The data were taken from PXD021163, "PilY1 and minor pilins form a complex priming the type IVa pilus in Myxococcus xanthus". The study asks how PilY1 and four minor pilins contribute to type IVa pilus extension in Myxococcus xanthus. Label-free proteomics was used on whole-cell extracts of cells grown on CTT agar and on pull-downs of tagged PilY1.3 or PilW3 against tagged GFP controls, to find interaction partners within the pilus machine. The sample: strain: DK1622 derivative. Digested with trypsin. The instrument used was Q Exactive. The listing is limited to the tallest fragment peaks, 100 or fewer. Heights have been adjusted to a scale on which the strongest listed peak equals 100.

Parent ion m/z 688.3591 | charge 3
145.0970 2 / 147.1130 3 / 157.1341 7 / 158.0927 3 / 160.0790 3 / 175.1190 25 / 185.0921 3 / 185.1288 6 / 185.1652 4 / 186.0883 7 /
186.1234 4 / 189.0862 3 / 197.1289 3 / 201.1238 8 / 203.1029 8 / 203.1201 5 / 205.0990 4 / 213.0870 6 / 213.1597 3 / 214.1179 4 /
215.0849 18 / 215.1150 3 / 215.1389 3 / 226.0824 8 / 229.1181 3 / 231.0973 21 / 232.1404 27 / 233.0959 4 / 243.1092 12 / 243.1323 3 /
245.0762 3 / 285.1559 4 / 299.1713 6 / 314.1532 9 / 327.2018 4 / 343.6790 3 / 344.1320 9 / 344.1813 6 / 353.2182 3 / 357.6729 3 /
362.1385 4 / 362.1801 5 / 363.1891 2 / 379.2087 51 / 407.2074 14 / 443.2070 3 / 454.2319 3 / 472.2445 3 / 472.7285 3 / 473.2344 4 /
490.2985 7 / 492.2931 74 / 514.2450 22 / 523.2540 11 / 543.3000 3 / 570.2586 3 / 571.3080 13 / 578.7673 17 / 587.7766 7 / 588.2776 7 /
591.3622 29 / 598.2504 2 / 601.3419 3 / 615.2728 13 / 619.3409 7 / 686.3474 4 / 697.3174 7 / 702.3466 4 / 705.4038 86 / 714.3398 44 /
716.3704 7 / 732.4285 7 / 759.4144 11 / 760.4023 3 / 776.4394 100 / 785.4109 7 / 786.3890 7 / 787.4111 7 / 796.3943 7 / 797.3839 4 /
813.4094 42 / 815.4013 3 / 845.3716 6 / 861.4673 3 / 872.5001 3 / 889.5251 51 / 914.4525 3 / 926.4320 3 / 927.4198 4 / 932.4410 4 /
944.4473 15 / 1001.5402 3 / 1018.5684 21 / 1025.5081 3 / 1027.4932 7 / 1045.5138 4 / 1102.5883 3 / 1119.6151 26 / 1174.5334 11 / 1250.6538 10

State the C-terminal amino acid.
Arginine (R).

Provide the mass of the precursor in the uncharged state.
2062.055 Da, calculated as (m/z − 1.00728) × 3.

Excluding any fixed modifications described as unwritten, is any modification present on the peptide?
No, nothing to report.

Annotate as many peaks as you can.
776.4394 [y7], 705.4038 [y6], 492.2931 [y4], 379.2087 [y3], 889.5251 [y8], 714.3398 [b6], 813.4094 [b7], 591.3622 [y5], 232.1404 [y2], 1119.6151 [y10], 175.1190 [y1], 514.2450 [b9-H2O 2+], 231.0973 [internal TE], 1018.5684 [y9], 215.0849 [internal MT-H2O], 578.7673 [b10-H2O 2+], 944.4473 [b8], 407.2074 [b7 2+], 615.2728 [b5], 243.1092 [b2], 1174.5334 [b10], 523.2540 [b9 2+], 759.4144 [y7-NH3], 1250.6538 [y11], 203.1029 [internal TE-CO], 226.0824 [b2-NH3], 201.1238 [internal EV-CO], 1027.4932 [b9-H2O], 786.3890 [b14 2+], 157.1341 [internal LA-CO], 588.2776 [b10 2+ isotope], 186.0883 [internal AN], 587.7766 [b10 2+], 785.4109 [a7], 697.3174 [b6-NH3], 344.1813 [internal TEL], 185.1288 [internal LA], 213.0870 [internal TE-H2O], 299.1713 [internal LAN], 362.1801 [y3-NH3], 233.0959 [internal MT], 285.1559 [internal ANV], 186.1234 [internal NV-CO], 214.1179 [internal NV], 362.1385 [internal MTE], 927.4198 [b8-NH3], 205.0990 [internal FG], 327.2018 [internal NVL], 686.3474 [a6], 185.1652 [internal VL-CO], 872.5001 [y8-NH3], 215.1389 [internal EL-CO], 229.1181 [internal EV], 243.1323 [internal EL], 245.0762 [internal DE], 158.0927 [y1-NH3], 357.6729 [b6 2+], 1102.5883 [y10-NH3], 213.1597 [internal VL], 215.1150 [a2], 1001.5402 [y9-NH3], 926.4320 [b8-H2O], 472.7285 [b8 2+], 598.2504 [b5-NH3]

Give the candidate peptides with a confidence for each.
- NQKDEVVMTELANVLFGR, 99%